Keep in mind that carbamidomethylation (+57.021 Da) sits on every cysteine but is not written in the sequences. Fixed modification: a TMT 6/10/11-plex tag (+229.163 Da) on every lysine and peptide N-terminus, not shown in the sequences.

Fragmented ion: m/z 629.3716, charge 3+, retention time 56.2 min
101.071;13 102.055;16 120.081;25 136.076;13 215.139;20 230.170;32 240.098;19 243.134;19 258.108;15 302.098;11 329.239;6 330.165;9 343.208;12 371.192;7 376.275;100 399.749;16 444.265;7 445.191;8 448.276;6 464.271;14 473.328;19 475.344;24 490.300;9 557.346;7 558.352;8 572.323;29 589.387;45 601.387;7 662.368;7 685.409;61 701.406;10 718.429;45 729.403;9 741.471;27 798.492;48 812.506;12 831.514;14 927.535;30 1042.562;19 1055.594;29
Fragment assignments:
m/z 376.28: y_1
m/z 475.34: y_2
m/z 589.39: y_3
m/z 718.43: y_4
m/z 831.51: y_5
m/z 329.24: b_1
m/z 572.32: b_3
m/z 685.41: b_4
m/z 798.49: b_5
m/z 927.54: b_6
m/z 1055.59: b_7
m/z 701.41: y_4-NH3
m/z 215.14: int(EL-CO)
m/z 240.10: int(EQ-H2O)
m/z 243.13: int(EL)
m/z 258.11: int(EQ)
m/z 371.19: int(LEQ)
m/z 101.07: imm(Q)
m/z 102.06: imm(E)
m/z 230.17: intact tag
Ranking: {"VNELLEQIENVK": "99%"}
Mods: only the fixed ones
Formula: C78[13C]8H146N18[15N]2O26
Theoretical neutral mass: 1885.0926 Da
Share of listed intensity explained: 70%
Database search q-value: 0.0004
Precursor neutral mass: 1885.093 Da
Order not shown by the fragments: N2-E3

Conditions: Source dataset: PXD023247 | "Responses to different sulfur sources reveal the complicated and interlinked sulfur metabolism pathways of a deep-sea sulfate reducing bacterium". Origin (species): Oceanidesulfovibrio marinus. Experimental condition: run type: fraction series; strain: CS1; material: cells. Protease used: trypsin. Instrument: Q Exactive Plus; fragmentation: HCD.